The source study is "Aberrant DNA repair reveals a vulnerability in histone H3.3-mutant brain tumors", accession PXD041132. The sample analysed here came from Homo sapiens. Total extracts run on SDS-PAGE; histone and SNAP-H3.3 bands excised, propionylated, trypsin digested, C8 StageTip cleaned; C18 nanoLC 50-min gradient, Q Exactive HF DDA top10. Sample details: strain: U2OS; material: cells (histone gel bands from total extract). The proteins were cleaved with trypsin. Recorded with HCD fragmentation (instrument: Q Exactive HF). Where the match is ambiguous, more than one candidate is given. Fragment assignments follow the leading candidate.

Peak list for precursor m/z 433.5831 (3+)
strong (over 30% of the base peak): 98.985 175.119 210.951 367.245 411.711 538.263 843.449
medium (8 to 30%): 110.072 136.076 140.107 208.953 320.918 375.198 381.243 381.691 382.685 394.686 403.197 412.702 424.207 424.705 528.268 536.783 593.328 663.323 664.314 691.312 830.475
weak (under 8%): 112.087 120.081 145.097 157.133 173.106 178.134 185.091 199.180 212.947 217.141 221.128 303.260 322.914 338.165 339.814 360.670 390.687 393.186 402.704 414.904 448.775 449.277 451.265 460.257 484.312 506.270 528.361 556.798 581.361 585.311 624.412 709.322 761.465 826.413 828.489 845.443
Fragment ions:
175.119  y1
375.198  y3
538.263  y4
338.165  y5++
536.783  y8++
593.328  y9++
624.412  b5
381.243  b6++
528.268  y8-NH3++
199.180  a2
110.072  H immonium
112.087  R-NH3 immonium
136.076  Y immonium
Best hit: LLRK(+56.03)GHYAER
Est. probability: 85%
Also possible: none of these [15%]
Modified residues: propionylation on K4
Molecular formula: C58H95N19O15
Monoisotopic mass: 1297.7255 Da
Precursor mass error: +1.5 ppm
Bonds covered: 6 of 9
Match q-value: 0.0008
Organism: Homo sapiens
Precursor neutral mass: 1297.727 Da